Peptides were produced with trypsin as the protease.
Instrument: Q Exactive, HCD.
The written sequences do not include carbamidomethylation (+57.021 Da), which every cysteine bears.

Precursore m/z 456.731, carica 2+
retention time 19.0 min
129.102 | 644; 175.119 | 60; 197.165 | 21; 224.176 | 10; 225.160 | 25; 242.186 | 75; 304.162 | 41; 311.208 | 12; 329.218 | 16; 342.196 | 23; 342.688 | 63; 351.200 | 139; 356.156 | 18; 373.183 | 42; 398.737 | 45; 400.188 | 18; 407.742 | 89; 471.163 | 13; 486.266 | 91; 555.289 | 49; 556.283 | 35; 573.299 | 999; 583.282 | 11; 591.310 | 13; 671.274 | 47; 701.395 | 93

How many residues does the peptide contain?
7 residues long.

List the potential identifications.
LKSIS[+79.9663]ER (secure, 99%)

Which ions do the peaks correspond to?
{"175.119": "y1", "224.176": "b2-H2O", "225.160": "b2-NH3", "242.186": "b2", "304.162": "y2", "311.208": "b3-H2O", "329.218": "b3", "351.200": "y6-H3PO4^2", "373.183": "y3-H3PO4", "400.188": "y6^2", "407.742": "prec-H3PO4^2", "471.163": "y3", "486.266": "y4-H3PO4", "573.299": "y5-H3PO4", "671.274": "y5", "701.395": "y6-H3PO4"}

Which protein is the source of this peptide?
Lens fiber major intrinsic protein (MIP, P30301), residues 227 to 233.